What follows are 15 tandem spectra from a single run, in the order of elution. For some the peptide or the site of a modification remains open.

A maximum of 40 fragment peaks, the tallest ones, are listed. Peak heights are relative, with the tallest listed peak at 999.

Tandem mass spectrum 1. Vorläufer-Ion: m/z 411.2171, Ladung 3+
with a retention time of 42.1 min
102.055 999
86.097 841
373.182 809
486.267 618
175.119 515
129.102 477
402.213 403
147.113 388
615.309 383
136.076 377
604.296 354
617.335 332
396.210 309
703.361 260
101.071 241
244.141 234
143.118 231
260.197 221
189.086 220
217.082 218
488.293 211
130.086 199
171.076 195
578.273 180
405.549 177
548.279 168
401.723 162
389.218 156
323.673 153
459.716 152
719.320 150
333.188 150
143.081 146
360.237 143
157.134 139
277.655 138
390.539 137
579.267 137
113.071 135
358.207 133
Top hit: RSELEEQK(+57.02)R
Posterior probability: 90%
Monoisotopic mass: 1230.6317 Da
Error: -1.8 ppm
Bond coverage: 7 of 8
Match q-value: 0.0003
Fragment assignments: 175.119 [y1 +R], 360.237 [y2 +K(+57.02)], 488.293 [y3 +Q], 617.335 [y4 +E], 244.141 [b2 +RS], 373.182 [b3 +E], 486.267 [b4 +L], 615.309 [b5 +E], 86.097 [imm L/I], 101.071 [imm Q], 102.055 [imm E]

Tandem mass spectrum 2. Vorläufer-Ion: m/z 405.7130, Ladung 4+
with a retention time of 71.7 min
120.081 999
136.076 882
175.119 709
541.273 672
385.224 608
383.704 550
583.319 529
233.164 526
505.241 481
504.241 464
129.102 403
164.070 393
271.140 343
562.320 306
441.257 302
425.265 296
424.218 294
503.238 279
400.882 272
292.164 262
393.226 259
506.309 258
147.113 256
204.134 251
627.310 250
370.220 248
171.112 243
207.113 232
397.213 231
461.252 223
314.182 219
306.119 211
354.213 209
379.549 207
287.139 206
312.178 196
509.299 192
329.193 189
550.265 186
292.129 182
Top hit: none found

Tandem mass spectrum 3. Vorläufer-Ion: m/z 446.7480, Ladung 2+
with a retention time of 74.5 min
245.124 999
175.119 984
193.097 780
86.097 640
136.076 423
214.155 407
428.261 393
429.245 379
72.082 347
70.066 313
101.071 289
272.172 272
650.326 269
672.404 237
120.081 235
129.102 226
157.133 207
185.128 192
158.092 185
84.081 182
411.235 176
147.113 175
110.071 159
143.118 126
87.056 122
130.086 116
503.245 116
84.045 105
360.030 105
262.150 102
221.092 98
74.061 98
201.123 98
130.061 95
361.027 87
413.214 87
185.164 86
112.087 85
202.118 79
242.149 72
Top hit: no confident match

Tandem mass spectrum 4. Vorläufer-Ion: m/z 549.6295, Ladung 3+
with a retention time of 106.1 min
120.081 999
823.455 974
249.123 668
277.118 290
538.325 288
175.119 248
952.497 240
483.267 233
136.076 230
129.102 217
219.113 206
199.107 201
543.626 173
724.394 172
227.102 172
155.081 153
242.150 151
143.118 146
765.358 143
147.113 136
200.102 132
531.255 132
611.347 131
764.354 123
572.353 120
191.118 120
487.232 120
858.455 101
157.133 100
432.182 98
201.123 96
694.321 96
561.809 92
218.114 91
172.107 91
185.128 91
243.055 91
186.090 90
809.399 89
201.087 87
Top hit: QAPEVGVGDK(+57.02)VLYSK
Posterior probability: 25%
Next best: QAPEVGVGD(+57.02)KVLYSK 10%; something unlisted 65%
Fragment assignments (best match): 147.113 [y1 +K], 199.107 [y3^2 +YS], 561.809 [y10^2], 611.347 [y11^2 +V], 724.394 [y13^2 +PE], 483.267 [y13^3], 200.102 [b2 +QA], 129.102 [y1-H2O], 172.107 [a2], 543.626 [precursor-H2O^3], 136.076 [imm Y]

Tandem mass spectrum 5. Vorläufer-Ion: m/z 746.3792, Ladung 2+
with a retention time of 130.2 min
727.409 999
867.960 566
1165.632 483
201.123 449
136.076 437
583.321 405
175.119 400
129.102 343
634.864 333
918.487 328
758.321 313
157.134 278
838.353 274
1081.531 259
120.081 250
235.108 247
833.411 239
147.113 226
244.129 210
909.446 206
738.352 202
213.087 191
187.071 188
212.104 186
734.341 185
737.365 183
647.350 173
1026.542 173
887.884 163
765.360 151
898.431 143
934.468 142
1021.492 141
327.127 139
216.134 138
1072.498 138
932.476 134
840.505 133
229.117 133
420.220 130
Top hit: N(+0.98)PNPNNLPVELNR
Posterior probability: 35%
Next best: NPN(+0.98)PNNLPVELNR 30%; something unlisted 35%
Fragment assignments (best match): 175.119 [y1 +R], 727.409 [y6], 1165.632 [y10], 583.321 [y10^2], 213.087 [b2 +N(+0.98)P], 327.127 [b3 +N], 765.360 [b7], 1072.498 [b10-H2O]

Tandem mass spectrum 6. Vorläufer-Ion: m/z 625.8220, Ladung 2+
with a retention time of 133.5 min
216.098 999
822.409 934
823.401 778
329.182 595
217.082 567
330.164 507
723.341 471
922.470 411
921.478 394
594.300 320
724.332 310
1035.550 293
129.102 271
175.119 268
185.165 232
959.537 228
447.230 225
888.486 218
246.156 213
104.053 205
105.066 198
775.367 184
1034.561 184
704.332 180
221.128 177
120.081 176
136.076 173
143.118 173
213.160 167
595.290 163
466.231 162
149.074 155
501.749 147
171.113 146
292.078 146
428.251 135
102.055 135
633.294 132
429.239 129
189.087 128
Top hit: SQ(+0.98)LVVEFSNAR
Posterior probability: 98%
Monoisotopic mass: 1249.6303 Da
Error: -0.7 ppm
Bond coverage: 8 of 10
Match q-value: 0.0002
Fragment assignments: 175.119 [y1 +R], 246.156 [y2 +A], 447.230 [y4 +SN], 594.300 [y5 +F], 723.341 [y6 +E], 822.409 [y7 +V], 921.478 [y8 +V], 1034.561 [y9 +L], 217.082 [b2 +SQ(+0.98)], 330.164 [b3 +L], 429.239 [b4 +V], 189.087 [a2], 102.055 [imm E], 120.081 [imm F]

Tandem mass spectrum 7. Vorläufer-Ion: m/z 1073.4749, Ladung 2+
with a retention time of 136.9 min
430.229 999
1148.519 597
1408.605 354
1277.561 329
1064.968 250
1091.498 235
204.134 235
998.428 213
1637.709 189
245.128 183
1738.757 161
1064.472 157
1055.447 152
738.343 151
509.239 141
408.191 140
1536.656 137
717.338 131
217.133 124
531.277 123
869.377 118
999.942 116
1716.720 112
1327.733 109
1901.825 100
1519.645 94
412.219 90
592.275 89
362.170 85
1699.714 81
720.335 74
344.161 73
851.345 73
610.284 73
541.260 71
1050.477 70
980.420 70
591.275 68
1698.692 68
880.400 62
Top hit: FPYTTQMEGPNYS(+27.99)ATPEGK
Posterior probability: 80%
Next best: FPYTTQMEGPNYSAT(+27.99)PEGK 5%
Fragment assignments (best match): 204.134 [y2 +GK], 430.229 [y4 +PE], 531.277 [y5 +T], 717.338 [y7 +S(+27.99)A], 880.400 [y8 +Y], 1091.498 [y10 +PN], 1148.519 [y11 +G], 1277.561 [y12 +E], 1408.605 [y13 +M], 1536.656 [y14 +Q], 1637.709 [y15 +T], 1738.757 [y16 +T], 1901.825 [y17 +Y], 999.942 [y18^2 +P], 245.128 [b2 +FP], 408.191 [b3 +Y], 509.239 [b4 +T], 610.284 [b5 +T], 738.343 [b6 +Q], 869.377 [b7 +M], 998.428 [b8 +E], 1055.447 [b9 +G], 1716.720 [b15], 412.219 [y4-H2O], 1519.645 [y14-NH3], 592.275 [b5-H2O], 720.335 [b6-H2O], 980.420 [b8-H2O], 217.133 [a2], 1064.472 [precursor-H2O^2], 1064.968 [precursor-NH3^2], 344.161 [internal PYT-H2O], 362.170 [internal PYT], 591.275 [internal PYTTQ]

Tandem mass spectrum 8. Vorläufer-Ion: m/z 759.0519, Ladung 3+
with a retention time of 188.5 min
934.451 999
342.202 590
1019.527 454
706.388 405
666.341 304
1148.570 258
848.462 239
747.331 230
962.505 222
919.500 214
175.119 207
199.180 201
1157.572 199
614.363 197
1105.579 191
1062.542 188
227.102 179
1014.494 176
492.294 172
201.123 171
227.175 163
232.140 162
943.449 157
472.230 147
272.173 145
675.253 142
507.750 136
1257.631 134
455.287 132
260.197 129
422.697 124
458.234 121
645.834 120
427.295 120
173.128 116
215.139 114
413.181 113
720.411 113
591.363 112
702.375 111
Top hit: (+57.02)-LGM(+15.99)SDLGPVALEGGGQEVFLGR
Posterior probability: 30%
Next best: LGM(+15.99)SD(+57.02)LGPVALEGGGQEVFLGR 20%; something unlisted 50%
Fragment assignments (best match): 175.119 [y1 +R], 232.140 [y2 +G], 492.294 [y4 +FL], 591.363 [y5 +V], 720.411 [y6 +E], 848.462 [y7 +Q], 962.505 [y9 +GG], 1019.527 [y10 +G], 1148.570 [y11 +E], 747.331 [b7], 943.449 [b9 +PV], 1014.494 [b10 +A]

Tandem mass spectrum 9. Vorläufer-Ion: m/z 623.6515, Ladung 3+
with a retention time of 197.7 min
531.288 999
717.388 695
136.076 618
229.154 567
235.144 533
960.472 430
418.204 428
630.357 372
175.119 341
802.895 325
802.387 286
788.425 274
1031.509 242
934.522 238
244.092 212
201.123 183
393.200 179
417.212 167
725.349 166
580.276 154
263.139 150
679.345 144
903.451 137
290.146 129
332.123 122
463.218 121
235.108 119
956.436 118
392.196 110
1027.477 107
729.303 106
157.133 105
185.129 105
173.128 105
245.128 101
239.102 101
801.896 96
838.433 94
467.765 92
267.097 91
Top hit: YVS(+27.99)YALLAGDASVLQDR
Posterior probability: 85%
Next best: something unlisted 15%
Monoisotopic mass: 1867.9316 Da
Error: +0.6 ppm
Bond coverage: 12 of 16
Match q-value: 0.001
Fragment assignments: 175.119 [y1 +R], 290.146 [y2 +D], 418.204 [y3 +Q], 531.288 [y4 +L], 630.357 [y5 +V], 717.388 [y6 +S], 788.425 [y7 +A], 903.451 [y8 +D], 960.472 [y9 +G], 1031.509 [y10 +A], 263.139 [b2 +YV], 725.349 [b6], 838.433 [b7 +L], 245.128 [b2-H2O], 235.144 [a2], 157.133 [internal AL-CO], 185.129 [internal AL], 235.108 [internal YA], 244.092 [internal QD], 463.218 [internal S(+27.99)YAL], 136.076 [imm Y]

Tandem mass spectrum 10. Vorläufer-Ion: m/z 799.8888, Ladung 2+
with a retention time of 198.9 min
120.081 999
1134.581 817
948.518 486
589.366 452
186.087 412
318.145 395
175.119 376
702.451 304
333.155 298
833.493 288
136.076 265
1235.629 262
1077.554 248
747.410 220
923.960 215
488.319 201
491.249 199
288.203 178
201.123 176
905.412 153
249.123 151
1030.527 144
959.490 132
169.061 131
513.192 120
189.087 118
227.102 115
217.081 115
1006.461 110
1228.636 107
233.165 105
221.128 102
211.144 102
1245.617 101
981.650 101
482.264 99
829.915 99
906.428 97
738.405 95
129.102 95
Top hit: unassigned

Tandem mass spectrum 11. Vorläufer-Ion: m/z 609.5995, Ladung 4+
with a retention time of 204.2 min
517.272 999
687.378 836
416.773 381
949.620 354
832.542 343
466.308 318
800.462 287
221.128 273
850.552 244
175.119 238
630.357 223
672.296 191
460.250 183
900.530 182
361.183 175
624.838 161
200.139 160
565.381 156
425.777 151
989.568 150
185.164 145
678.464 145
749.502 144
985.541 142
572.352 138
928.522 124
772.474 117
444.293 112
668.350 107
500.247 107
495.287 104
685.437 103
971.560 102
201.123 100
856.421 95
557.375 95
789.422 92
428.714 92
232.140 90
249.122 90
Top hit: LRVPVIATVIGEGGSGGALGIGVADR picked at isotope +1
Posterior probability: 99%
Monoisotopic mass: 2433.3704 Da
Bond coverage: 15 of 25
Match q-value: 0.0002
Fragment assignments: 175.119 [y1 +R], 361.183 [y3 +AD], 460.250 [y4 +V], 517.272 [y5 +G], 630.357 [y6 +I], 687.378 [y7 +G], 800.462 [y8 +L], 928.522 [y10 +GA], 985.541 [y11 +G], 466.308 [b4], 565.381 [b5 +V], 678.464 [b6 +I], 749.502 [b7 +A], 850.552 [b8 +T], 425.777 [b8^2], 949.620 [b9 +V], 500.247 [y5-NH3], 832.542 [b8-H2O], 416.773 [b8-H2O^2], 201.123 [internal TV]

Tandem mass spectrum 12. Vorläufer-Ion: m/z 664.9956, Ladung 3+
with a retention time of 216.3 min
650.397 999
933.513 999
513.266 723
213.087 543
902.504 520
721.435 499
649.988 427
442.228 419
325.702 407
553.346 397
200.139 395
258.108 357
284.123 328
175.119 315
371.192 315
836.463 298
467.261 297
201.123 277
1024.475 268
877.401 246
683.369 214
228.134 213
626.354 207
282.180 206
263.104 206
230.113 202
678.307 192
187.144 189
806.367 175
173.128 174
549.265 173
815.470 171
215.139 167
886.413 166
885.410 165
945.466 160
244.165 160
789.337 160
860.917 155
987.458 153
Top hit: NLLEQTAAQFAQQ(+0.98)GMDVK
Posterior probability: 90%
Monoisotopic mass: 1991.9622 Da
Error: +1.4 ppm
Bond coverage: 6 of 17
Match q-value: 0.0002
Fragment assignments: 549.265 [y5], 678.307 [y6 +Q(+0.98)], 806.367 [y7 +Q], 877.401 [y8 +A], 1024.475 [y9 +F], 228.134 [b2 +NL], 789.337 [y7-NH3], 200.139 [a2]

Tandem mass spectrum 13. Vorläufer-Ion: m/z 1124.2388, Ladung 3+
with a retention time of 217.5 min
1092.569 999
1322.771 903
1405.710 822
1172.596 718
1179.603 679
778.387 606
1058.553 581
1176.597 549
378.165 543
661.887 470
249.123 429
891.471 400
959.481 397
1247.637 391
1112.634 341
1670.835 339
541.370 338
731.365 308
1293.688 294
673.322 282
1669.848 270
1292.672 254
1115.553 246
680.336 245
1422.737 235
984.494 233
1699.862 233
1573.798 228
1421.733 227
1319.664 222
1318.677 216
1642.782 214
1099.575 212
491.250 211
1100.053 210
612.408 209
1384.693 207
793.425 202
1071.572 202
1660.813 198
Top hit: VPYIQTDAAVNPGN(+0.98)SGGPLISAAGEVIGM(+15.99)NTAIR
Posterior probability: 60%
Next best: VPYIQTDAAVNPGNSGGPLISAAGEVIGM(+15.99)NTAIR picked at isotope +1 20%; something unlisted 20%
Fragment assignments (best match): 778.387 [y7], 891.471 [y8 +I], 1176.597 [y11 +GEV], 1247.637 [y12 +A], 1318.677 [y13 +A], 1405.710 [y14 +S], 1100.053 [y23^2], 959.481 [b9], 1058.553 [b10 +V], 1172.596 [b11 +N], 1642.782 [b17]

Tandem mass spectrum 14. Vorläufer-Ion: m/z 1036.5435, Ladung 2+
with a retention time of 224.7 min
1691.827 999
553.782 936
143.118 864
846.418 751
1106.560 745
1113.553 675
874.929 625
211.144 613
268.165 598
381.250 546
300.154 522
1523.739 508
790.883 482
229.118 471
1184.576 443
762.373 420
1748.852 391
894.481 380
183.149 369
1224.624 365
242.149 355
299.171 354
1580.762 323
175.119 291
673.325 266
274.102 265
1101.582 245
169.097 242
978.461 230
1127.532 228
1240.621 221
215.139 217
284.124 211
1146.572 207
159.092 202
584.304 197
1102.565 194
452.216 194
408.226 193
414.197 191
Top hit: unassigned

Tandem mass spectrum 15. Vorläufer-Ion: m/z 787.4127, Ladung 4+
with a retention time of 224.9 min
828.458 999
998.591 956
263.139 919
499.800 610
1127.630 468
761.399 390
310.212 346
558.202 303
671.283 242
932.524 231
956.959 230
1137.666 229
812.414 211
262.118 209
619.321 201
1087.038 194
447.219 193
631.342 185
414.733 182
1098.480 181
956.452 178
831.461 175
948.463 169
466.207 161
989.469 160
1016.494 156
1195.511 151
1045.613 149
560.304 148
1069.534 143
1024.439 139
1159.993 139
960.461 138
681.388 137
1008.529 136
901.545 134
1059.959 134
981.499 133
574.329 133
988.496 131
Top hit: LTLPMSGTGSAAMEATLANTVEPGDTVLVAVK picked at isotope +2
Posterior probability: 55%
Next best: something unlisted 45%
Fragment assignments: 901.545 [y9], 998.591 [y10 +P], 499.800 [y10^2], 1127.630 [y11 +E], 1016.494 [b11], 310.212 [b3-H2O], 1069.534 [b12-H2O]

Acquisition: Recorded for this sample: organism: Synechococcus; treatment: uninfected. Proteolysis: trypsin. Setup: Q Exactive, HCD.